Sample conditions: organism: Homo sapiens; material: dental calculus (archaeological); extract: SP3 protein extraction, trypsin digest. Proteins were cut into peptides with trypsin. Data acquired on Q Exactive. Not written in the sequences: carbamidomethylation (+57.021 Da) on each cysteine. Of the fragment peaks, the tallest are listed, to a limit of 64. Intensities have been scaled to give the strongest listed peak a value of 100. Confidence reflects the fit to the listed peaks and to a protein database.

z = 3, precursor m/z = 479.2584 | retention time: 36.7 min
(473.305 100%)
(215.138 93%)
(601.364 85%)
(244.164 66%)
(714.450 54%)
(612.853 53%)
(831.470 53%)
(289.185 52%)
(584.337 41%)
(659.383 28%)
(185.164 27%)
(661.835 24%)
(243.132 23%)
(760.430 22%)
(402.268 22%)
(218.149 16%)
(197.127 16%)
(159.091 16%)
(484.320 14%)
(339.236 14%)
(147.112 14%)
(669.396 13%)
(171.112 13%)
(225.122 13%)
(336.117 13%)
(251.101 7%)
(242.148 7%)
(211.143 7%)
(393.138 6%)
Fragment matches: 147.112 y1 +K | 244.164 y2 +P | 473.305 y4 +TK | 659.383 y5 +W | 760.430 y6 +T | 831.470 y7 +A | 661.835 y12++ | 171.112 b2 +LG | 336.117 internal GDY | 393.138 internal GDYG | 159.091 immonium W
Best hit: LGDYGVATWTKPK
Chance of being right: 99%
Chemical formula: C67H102N16O19 | Theoretical neutral mass: 1434.7507 Da | Precursor error: +1.8 ppm | Explained intensity: 39% | Order not shown by the fragments: D3-V6, T10-K11